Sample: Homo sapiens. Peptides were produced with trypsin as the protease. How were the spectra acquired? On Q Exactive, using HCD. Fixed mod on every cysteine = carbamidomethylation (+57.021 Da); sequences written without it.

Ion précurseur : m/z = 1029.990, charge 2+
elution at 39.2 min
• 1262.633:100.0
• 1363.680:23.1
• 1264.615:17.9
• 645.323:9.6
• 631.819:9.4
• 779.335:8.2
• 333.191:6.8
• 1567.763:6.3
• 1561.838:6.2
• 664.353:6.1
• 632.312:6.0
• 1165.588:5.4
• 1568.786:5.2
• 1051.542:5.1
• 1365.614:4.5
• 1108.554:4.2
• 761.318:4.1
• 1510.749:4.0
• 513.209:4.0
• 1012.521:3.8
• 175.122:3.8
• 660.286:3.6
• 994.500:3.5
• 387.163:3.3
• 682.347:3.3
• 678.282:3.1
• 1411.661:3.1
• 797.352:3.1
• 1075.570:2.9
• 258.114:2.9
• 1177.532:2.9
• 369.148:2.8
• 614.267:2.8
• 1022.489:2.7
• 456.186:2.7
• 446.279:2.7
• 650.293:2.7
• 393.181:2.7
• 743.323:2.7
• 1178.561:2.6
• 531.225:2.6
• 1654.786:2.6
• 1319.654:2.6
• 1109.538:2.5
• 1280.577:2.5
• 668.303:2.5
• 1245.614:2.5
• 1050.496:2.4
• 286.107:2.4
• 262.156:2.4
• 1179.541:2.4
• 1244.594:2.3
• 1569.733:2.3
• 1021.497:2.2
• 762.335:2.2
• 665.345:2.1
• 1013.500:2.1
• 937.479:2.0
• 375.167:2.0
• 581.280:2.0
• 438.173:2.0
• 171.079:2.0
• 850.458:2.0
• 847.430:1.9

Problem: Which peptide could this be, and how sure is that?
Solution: ESSTSGFTPGGGGSSVSMIASR
Assignment confidence: 99%

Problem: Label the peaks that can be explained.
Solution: {"175.122": "y1", "262.156": "y2", "333.191": "y3", "446.279": "y4", "664.353": "y6", "850.458": "y8", "937.479": "y9", "994.500": "y10", "1051.542": "y11", "1108.554": "y12", "1165.588": "y13", "1262.633": "y14", "631.819": "y14^2+", "1363.680": "y15", "682.347": "y15^2+", "1510.749": "y16", "1567.763": "y17", "1654.786": "y18", "797.352": "b8", "1244.594": "y14-18", "1245.614": "y14-17", "286.107": "b3-18", "387.163": "b4-18", "678.282": "b7-18", "779.335": "b8-18", "393.181": "int TSGF"}

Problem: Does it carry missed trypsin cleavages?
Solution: No site was missed.

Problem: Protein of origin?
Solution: Nuclear autoantigenic sperm protein (NASP, P49321), residues 676 to 697.